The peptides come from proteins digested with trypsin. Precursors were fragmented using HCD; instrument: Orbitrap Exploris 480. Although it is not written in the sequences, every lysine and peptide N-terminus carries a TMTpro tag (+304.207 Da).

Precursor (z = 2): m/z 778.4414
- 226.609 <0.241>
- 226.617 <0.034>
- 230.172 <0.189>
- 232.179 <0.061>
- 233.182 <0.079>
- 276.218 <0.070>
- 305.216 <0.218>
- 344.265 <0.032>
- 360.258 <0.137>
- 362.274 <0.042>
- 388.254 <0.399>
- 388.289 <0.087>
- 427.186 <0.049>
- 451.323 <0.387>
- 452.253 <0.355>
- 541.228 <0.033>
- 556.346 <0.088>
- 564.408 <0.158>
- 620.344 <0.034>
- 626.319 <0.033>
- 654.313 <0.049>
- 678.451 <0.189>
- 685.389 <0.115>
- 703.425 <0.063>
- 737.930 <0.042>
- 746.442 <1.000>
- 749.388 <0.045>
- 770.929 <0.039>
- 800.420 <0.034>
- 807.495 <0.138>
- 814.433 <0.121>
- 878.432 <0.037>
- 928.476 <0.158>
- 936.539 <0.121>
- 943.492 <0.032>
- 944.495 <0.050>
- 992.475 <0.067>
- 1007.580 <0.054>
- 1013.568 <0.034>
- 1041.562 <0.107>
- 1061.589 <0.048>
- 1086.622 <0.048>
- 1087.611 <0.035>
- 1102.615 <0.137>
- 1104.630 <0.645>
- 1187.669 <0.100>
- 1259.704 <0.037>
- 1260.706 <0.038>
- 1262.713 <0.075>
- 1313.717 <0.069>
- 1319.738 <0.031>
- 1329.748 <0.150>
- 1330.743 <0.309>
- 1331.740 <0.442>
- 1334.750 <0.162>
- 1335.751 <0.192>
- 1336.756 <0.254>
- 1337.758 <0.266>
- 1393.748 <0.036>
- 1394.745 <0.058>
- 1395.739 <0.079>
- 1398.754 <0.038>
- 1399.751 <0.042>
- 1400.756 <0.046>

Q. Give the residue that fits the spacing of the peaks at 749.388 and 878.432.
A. Observed 129.044, residue mass 129.043, matched to glutamate (E).

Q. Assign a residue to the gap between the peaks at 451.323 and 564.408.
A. The step is 113.085; leucine or isoleucine (L/I) has residue mass 113.084 and matches it.

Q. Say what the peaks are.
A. 451.323 y1 +K | 564.408 y2 +L | 678.451 y3 +N | 807.495 y4 +E | 936.539 y5 +E | 1007.580 y6 +A | 1104.630 y7 +P | 452.253 b1 +M[Oxidation] | 620.344 b3 +PA | 749.388 b4 +E | 878.432 b5 +E | 992.475 b6 +N | 1086.622 y7-H2O | 1087.611 y7-NH3 | 556.346 b3-CH4SO | 685.389 b4-CH4SO | 814.433 b5-CH4SO | 928.476 b6-CH4SO | 1041.562 b7-CH4SO | 746.442 precursor-CH4SO++ | 427.186 int(PAEE) | 541.228 int(PAEEN) | 654.313 int(PAEENL) | 305.216 cleaved tag

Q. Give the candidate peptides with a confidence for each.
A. M[Oxidation]PAEENLK [firm]